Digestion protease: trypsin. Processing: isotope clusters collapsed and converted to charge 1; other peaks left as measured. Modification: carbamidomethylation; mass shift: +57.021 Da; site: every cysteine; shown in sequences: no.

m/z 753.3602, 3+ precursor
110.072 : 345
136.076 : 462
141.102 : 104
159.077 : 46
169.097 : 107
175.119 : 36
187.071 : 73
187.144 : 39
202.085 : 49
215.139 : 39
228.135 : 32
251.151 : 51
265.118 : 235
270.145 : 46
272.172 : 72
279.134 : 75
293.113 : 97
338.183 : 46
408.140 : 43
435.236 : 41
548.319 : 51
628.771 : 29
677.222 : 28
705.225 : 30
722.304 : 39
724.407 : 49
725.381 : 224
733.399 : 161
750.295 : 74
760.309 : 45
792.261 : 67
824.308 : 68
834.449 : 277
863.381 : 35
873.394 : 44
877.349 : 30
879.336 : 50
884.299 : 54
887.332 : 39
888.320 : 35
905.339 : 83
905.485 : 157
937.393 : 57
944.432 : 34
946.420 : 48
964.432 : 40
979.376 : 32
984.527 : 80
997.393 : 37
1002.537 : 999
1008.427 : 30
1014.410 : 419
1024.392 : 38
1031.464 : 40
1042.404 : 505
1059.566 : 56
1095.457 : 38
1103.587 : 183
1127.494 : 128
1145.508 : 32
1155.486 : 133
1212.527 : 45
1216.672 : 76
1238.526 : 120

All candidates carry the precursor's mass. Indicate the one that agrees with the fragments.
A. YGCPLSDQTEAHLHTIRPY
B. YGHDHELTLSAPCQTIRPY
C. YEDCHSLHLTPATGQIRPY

YEDCHSLHLTPATGQIRPY, listed as C. In terms of matched b and y ions, the counts are 3 for A, 3 for B and 17 for C.

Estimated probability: 0.99
Peak labels: imm(H) (110.07); imm(Y) (136.08); PA-CO internal (141.10); TG internal (159.08); PA internal (169.10); LT-CO internal (187.14); LT internal (215.14); LH internal (251.15); a2+ (265.12); TPA internal (270.15); y2+ (279.13); b2+ (293.11); HSL internal (338.18); b3+ (408.14); y3+ (435.24); y4+ (548.32); b10++ (628.77); b5+ (705.23); y6+ (733.40); b6+ (792.26); y7+ (834.45); a7+ (877.35); b7-H2O+ (887.33); b7+ (905.34); y8+ (905.49); y9-H2O+ (984.53); y9+ (1002.54); a8+ (1014.41); b8-H2O+ (1024.39); b8+ (1042.40); y10+ (1103.59); a9+ (1127.49); b9+ (1155.49); y11+ (1216.67); b10-H2O+ (1238.53)